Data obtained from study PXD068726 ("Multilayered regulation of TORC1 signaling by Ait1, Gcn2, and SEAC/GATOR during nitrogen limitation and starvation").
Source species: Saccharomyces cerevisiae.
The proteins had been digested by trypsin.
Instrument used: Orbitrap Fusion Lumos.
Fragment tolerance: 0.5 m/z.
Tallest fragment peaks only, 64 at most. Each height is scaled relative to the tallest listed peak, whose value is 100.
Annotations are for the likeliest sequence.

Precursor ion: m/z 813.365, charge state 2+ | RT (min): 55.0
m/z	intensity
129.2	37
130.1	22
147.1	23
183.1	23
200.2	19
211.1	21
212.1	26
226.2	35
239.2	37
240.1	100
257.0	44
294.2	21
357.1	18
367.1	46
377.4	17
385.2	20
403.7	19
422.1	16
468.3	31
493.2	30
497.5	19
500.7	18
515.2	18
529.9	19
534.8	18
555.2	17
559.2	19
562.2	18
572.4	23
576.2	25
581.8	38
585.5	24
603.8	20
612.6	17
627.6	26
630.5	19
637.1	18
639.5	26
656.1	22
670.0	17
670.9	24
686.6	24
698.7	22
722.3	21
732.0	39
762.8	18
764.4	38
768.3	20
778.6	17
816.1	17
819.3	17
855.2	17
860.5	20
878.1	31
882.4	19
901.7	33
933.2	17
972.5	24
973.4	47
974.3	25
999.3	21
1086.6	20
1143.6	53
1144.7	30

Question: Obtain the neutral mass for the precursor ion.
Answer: 1624.715 Da, from (m/z − 1.00728) × 2.

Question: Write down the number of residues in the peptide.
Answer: It contains 13 residues.

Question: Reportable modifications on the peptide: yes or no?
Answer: Yes. Modification(s): phosphorylation on S9.

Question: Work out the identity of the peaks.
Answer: y1 = 147.1, y2 = 294.2, y3 = 422.1, y4 = 493.2, b2 = 257.0, b3 = 385.2, y1-H2O = 129.2, y5-H3PO4 = 562.2, y8-NH3 = 999.3, y10-H3PO4 = 1143.6, b2-H2O = 239.2, b2-NH3 = 240.1, b3-H2O = 367.1, a3 = 357.1, p-H3PO4^2 = 764.4, y10-H3PO4 iso1 = 1144.7

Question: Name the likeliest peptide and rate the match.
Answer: QQQPQQNNS(ph)AQFK (0.99)

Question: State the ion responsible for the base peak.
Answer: mz=240.1; ion=b2-NH3; description=the first 2 residues (QQ), charge 1+ after loss of ammonia

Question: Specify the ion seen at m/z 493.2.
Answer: The ion at m/z 493.2 is y4, corresponding to the last 4 residues (AQFK), charge 1+.

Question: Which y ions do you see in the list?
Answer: y1, y2, y3 and y4.

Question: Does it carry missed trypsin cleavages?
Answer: Missed cleavages: none.